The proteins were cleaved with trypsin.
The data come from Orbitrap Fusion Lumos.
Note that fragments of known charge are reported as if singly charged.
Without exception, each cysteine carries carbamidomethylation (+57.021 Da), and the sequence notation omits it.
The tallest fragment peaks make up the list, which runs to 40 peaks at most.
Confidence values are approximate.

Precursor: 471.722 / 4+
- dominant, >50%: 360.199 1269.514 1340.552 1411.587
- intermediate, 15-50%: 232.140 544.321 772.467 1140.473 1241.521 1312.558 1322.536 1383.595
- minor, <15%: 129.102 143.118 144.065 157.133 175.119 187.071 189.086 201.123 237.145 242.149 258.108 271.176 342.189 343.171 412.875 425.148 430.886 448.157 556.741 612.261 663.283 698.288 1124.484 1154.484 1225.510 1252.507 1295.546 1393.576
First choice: DTTTIIDGVGEEAAIQGR with a calcium ion in place of two protons (+37.947 Da); the site is not settled
Confidence in the match: 40%
Precursor neutral mass: 1882.859 Da
Fragment matches:
mz,ion
175.119,y1 +R
232.140,y2 +G
360.199,y3 +Q
237.145,y4 2+ +I
544.321,y5 +A
1140.473,b11
1269.514,b12 +E
1340.552,b13 +A
1411.587,b14 +A
342.189,y3-H2O
343.171,y3-NH3
1322.536,b13-H2O
1393.576,b14-H2O
189.086,a2
1241.521,a12
1312.558,a13
1383.595,a14
242.149,internal IQ